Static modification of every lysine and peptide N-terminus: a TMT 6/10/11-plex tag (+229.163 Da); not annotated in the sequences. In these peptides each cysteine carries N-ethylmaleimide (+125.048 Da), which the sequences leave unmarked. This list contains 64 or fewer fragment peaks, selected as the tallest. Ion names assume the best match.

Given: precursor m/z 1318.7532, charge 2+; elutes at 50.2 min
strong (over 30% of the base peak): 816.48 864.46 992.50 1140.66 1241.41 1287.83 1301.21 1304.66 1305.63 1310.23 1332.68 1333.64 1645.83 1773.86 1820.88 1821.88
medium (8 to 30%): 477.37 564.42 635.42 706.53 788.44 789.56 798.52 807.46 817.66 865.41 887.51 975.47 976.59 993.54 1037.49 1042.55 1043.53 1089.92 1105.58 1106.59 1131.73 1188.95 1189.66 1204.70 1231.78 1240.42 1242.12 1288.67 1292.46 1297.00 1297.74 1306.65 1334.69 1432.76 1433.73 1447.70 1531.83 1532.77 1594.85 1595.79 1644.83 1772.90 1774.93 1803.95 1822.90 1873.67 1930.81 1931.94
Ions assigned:
477.37  y2
564.42  y3
635.42  y4
706.53  y5
807.46  y6
864.46  y7
992.50  y8
1105.58  y9
1204.70  y10
1332.68  y11
1447.70  y12
1594.85  y13
1820.88  y15
816.48  b3
1042.55  b5
1189.66  b6
1304.66  b7
1432.76  b8
1531.83  b9
1644.83  b10
1772.90  b11
975.47  y8-NH3
1803.95  y15-NH3
798.52  b3-H2O
788.44  a3
1310.23  precursor-H2O^2
817.66  b3 isotope
865.41  y7 isotope
976.59  y8-NH3 isotope
993.54  y8 isotope
1043.53  b5 isotope
1305.63  b7 isotope
Possible sequences:
#1 QTKPEFDQVLQGTAASTK	99%
PTMs: only the fixed ones
Molecular formula: C108[13C]12H197N26[15N]3O36
Monoisotopic mass: 2635.4790 Da
Error: +4.9 ppm
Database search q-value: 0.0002
Measured neutral mass: 2635.492 Da
Order not fixed by the main ion series: Q1-K3, P4-E5, T17-K18

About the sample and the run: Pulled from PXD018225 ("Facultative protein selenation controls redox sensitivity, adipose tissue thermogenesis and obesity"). Sample species: Mus musculus. Proteins were digested with trypsin. Which instrument and fragmentation? LTQ Orbitrap Velos and CID. Expect fragment mass errors of up to 0.5 m/z.